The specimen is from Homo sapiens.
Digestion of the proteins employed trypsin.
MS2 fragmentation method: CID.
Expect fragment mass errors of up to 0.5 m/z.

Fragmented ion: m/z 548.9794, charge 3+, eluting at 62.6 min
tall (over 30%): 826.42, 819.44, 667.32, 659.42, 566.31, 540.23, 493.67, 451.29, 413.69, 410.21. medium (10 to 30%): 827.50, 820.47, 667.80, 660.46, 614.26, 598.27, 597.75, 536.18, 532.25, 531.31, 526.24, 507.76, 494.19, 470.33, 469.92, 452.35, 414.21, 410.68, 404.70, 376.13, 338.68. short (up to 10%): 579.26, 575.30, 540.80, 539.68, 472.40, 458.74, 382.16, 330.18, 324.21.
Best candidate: [+304.2071]-LLQC[+57.0215]PYDK[+304.2071]
Certainty: very strong
PTMs: a TMTpro tag on the N-terminus, carbamidomethylation on C4 and a TMTpro tag on K8 | Theoretical neutral mass: 1643.9202 Da | Precursor error: -2.3 ppm | Explained intensity: 65% | Bond coverage: 7 of 7 | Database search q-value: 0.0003 | From protein: Gametocyte-specific factor 1 (GTSF1, Q8WW33) | Position in protein: 14-21 | Organism: Homo sapiens
Matched peaks: {"b4^2": 410.21, "y4^2": 413.69, "y1": 451.29, "y1 13C": 452.35, "b5^2": 458.74, "y5^2": 493.67, "b2": 531.31, "b6^2": 540.23, "y2": 566.31, "b7^2": 597.75, "y7^2": 614.26, "b3": 659.42, "b3 13C": 660.46, "b4": 819.44, "b4 13C": 820.47, "y4": 826.42, "y4 13C": 827.50}